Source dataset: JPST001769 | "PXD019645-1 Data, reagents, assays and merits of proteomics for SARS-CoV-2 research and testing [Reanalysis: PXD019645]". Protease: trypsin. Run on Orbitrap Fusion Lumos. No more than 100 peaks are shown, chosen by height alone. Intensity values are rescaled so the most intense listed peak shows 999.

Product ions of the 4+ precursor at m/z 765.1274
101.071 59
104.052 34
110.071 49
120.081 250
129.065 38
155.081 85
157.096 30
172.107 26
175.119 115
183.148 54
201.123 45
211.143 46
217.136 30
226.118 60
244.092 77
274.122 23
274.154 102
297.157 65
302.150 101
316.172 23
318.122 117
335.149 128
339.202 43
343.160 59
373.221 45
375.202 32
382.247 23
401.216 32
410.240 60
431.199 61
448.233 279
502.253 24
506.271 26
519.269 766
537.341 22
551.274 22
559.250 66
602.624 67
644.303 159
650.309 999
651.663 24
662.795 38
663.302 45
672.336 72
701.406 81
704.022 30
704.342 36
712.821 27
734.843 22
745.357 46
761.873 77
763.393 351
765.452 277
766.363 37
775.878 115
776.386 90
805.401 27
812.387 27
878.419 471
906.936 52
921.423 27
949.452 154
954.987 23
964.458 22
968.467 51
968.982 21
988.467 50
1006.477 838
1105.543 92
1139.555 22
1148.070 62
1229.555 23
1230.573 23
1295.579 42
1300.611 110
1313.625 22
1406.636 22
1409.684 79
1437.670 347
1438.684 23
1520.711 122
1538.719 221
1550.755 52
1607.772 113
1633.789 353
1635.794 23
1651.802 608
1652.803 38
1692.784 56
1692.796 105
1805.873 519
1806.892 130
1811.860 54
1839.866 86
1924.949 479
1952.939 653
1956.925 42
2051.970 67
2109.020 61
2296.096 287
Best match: LPQAFDFC[+57.0215]HLAHLTPGFVGADLMALC[+57.0215]R
ID confidence: 99%
Mods: carbamidomethylation on C8 and carbamidomethylation on C26; Formula: C138H209N37O36S3; Calculated mass: 3056.4823 Da; Intensity explained: 76%; Bonds covered: 19 of 26; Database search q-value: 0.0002; Residues the ladder does not order: L1-P2, F5-D6, F7-A11, P15-G16
Annotation: 175.119 y(1), 335.149 y(2), 448.233 y(3), 519.269 y(4), 650.309 y(5), 763.393 y(6), 878.419 y(7), 949.452 y(8), 1006.477 y(9), 1105.543 y(10), 211.143 b(2), 339.202 b(3), 410.240 b(4), 672.336 b(6), 1300.611 b(11), 1437.670 b(12), 1550.755 b(13), 775.878 b(13)++, 1651.802 b(14), 551.274 b(14)+++, 1805.873 b(16), 602.624 b(16)+++, 1952.939 b(17), 2109.020 b(19), 318.122 y(2)-NH3, 988.467 y(9)-H2O, 745.357 y(14)-H2O++, 1633.789 b(14)-H2O, 968.467 b(17)-NH3++, 183.148 a(2), 382.247 a(4), 1924.949 a(17), 129.065 internal GA, 155.081 internal PG, 157.096 internal VG, 226.118 internal PQ, 244.092 internal GAD, 274.122 internal LC[+57.0215], 297.157 internal PQA, 302.150 internal PGF, 343.160 internal VGAD, 375.202 internal FVGA, 401.216 internal PGFV, 559.250 internal PQAFD, 101.071 imm. Q, 104.052 imm. M, 110.071 imm. H, 120.081 imm. F, 776.386 b(13)++ 13C, 1438.684 b(12) 13C, 1652.803 b(14) 13C, 1806.892 b(16) 13C